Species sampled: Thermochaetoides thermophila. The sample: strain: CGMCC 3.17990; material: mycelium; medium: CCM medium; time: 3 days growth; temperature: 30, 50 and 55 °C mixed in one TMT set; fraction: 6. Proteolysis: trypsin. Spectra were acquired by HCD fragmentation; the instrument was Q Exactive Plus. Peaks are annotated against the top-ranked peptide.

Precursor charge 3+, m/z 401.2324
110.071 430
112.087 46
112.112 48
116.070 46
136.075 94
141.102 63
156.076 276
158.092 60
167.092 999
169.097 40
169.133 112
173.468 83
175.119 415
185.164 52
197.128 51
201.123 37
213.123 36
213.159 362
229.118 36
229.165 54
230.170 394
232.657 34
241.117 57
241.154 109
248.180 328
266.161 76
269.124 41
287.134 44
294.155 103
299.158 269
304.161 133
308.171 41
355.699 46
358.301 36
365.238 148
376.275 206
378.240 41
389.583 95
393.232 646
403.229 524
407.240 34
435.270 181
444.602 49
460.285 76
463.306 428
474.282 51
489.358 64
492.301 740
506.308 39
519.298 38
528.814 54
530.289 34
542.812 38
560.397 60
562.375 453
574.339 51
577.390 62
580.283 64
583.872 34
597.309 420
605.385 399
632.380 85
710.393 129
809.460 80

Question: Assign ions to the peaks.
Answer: 110.071 is imm. H, 112.087 is imm. R-NH3, 136.075 is imm. Y, 158.092 is y1-NH3+, 175.119 is y1+, 185.164 is internal VI-CO, 201.123 is internal VE-CO, 213.159 is internal VI, 229.118 is internal VE, 230.170 is intact tag, 266.161 is internal H(+57.02)V-CO, 287.134 is y2-NH3+, 294.155 is internal H(+57.02)V, 299.158 is y4++, 304.161 is y2+, 308.171 is internal IH(+57.02), 355.699 is y5++, 365.238 is a1+, 393.232 is b1+, 403.229 is y3+, 407.240 is internal VIH(+57.02), 492.301 is b2+, 506.308 is internal VIH(+57.02)V, 577.390 is a3+, 580.283 is y4-NH3+, 597.309 is y4+, 605.385 is b3+, 710.393 is y5+, 809.460 is y6+

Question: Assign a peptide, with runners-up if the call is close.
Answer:
1) (+229.16)-YVIH(+57.02)VER (90%)

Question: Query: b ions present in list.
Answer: b1, b2 and b3.

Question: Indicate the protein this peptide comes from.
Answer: 60S ribosomal protein L26-like protein (CTHT_0007360, G0RYN9, Chaetomium thermophilum), residues 77 to 83.

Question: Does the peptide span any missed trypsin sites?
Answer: No site was missed.